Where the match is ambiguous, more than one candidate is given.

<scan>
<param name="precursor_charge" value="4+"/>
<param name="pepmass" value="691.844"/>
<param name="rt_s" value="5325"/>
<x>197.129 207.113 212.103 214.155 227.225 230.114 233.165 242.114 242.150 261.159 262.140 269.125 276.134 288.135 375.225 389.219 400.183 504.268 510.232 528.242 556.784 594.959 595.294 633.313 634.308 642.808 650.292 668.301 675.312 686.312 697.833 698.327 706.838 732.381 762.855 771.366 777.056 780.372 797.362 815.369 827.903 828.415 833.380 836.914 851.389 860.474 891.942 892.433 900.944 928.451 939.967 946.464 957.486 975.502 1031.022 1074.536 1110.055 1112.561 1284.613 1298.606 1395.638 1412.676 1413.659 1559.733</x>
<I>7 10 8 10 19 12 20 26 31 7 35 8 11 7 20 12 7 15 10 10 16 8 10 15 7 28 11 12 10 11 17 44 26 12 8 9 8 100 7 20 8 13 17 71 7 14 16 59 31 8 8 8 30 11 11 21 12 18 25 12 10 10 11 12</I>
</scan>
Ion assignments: 212.103 [int TQ-H2O]; 214.155 [int LQ-CO]; 230.114 [int TQ]; 233.165 [int FL-CO]; 242.114 [b3-H2O+]; 242.150 [int LQ]; 261.159 [int FL]; 262.140 [y2+]; 276.134 [int FQ]; 375.225 [y3+]; 389.219 [int FLQ]; 400.183 [b5-H2O+]; 504.268 [y4+]; 528.242 [b6-H2O+]; 556.784 [y9++]; 633.313 [y5+]; 642.808 [y11++]; 686.312 [b8-H2O+]; 697.833 [y12-H2O++]; 698.327 [y12-NH3++]; 706.838 [y12++]; 732.381 [y6+]; 771.366 [y13-H2O++]; 780.372 [y13++]; 827.903 [y14-H2O++]; 833.380 [b9-H2O+]; 836.914 [y14++]; 851.389 [b9+]; 860.474 [y7+]; 891.942 [y15-H2O++]; 892.433 [y15-NH3++]; 900.944 [y15++]; 946.464 [b10-H2O+]; 957.486 [y16++]; 975.502 [y8+]; 1031.022 [y17++]; 1074.536 [y18++]; 1110.055 [y19++]; 1112.561 [y9+]; 1284.613 [y11+]; 1395.638 [y12-NH3+]; 1412.676 [y12+]; 1559.733 [y13+]
Proposed peptide: GTTGTQASFLQLFQGDHDKVEELDK
Confidence: confident
Modified residues: none; Elemental formula: C120H186N32O43; Theoretical neutral mass: 2763.3352 Da; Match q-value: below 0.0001; Protein's organism: Danio rerio; Neutral mass: 2763.347 Da; Residues the ladder does not order: G1-Q6, G15-D16, D24-K25

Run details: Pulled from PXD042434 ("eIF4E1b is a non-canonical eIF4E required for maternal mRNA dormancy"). The sample comes from Danio rerio. Protein digestion was performed with trypsin. Fragmented using HCD.